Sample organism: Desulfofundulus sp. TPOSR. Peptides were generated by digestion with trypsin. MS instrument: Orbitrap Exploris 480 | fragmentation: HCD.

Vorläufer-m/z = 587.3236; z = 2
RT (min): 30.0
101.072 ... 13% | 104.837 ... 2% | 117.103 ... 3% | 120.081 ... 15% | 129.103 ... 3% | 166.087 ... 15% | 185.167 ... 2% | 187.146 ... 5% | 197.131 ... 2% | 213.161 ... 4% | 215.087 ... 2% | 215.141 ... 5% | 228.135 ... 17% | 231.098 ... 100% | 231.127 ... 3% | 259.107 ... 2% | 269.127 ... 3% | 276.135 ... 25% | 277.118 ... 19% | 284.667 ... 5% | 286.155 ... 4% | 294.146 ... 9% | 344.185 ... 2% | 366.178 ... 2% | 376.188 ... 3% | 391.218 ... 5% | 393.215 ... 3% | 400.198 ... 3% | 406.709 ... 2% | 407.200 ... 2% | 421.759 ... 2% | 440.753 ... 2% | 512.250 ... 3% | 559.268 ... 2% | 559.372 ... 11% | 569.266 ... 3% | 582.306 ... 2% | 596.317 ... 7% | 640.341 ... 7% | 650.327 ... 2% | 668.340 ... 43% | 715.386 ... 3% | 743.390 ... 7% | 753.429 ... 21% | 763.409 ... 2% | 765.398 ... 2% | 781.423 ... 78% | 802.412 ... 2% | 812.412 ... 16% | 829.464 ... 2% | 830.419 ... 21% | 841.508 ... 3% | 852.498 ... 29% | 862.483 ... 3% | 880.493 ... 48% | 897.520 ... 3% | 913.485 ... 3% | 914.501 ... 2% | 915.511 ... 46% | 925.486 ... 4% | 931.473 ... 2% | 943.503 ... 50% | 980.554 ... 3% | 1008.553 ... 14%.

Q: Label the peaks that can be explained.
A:
- immonium Q, 101.072
- immonium F, 120.081
- y1, 166.087
- internal VI-CO, 185.167
- internal VI, 213.161
- internal VQ, 228.135
- b2-NH3, 269.127
- b5-H2O++, 276.135
- y2-NH3, 277.118
- b2, 286.155
- y2, 294.146
- b3-NH3, 366.178
- y3-NH3, 376.188
- b7++, 391.218
- y3, 393.215
- b8++, 440.753
- b4, 512.250
- b5, 569.266
- a6, 640.341
- b6-H2O, 650.327
- b6, 668.340
- a7, 753.429
- b7-H2O, 763.409
- b7, 781.423
- a8, 852.498
- b8-H2O, 862.483
- b8, 880.493
- a9, 980.554
- b9, 1008.553

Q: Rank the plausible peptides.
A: ERPEGVIVQF
Confidence: high, 90%

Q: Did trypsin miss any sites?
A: No, none.